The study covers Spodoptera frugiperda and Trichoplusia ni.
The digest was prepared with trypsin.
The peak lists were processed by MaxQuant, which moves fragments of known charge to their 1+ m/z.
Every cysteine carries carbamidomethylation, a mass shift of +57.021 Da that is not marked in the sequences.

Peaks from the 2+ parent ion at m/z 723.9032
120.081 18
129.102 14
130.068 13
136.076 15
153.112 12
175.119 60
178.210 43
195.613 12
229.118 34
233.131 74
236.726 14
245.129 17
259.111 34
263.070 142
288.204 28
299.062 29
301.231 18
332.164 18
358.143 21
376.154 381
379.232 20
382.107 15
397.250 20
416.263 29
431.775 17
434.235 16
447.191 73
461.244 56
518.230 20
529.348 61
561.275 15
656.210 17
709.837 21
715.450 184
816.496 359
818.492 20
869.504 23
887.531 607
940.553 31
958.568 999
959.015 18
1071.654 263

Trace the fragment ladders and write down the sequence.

The precursor is at m/z 723.9032, its charge is 2+, and its neutral mass is 1445.792 Da.

y series, reading in from the C-terminus, initial value water plus a proton (19.018):
y1 175.119: +156.101 = R
y2 288.204: +113.085 = L/I
y3 416.263: +128.059 = Q
y4 529.348: +113.085 = L/I
y6 715.450: +186.102 = a gap that could be S + V
y7 816.496: +101.046 = T
y8 887.531: +71.035 = A
y9 958.568: +71.037 = A
y10 1071.654: +113.086 = L/I
Remaining mass between the last y ion and MH+: 375.15 = an open gap

Beginning at a proton (1.007), read the b ions from the N-terminus:
b2 229.118: +228.111 = a gap that could be D + L/I, or E + V, or M + P
b3 376.154: +147.036 = M(+15.99)

Sequence with mass gaps: <228.111>M(+15.99)LAAT<186.102>LQLR. Read L as L or I.

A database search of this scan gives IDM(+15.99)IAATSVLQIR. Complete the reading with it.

Gap 228.111 -> ID (228.111)
Gap 186.102 -> SV (186.100)
Calculated mass 1445.791 Da; observed 1445.792 Da.

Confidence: almost certain, 99%
Fragment ions:
958.568	y9
887.531	y8
376.154	b3
816.496	y7
1071.654	y10
715.450	y6
263.070	internal DM(+15.99)
447.191	internal DM(+15.99)IA
529.348	y4
175.119	y1
229.118	b2
940.553	y9-18
416.263	y3
288.204	y2
358.143	b3-18
332.164	internal M(+15.99)IA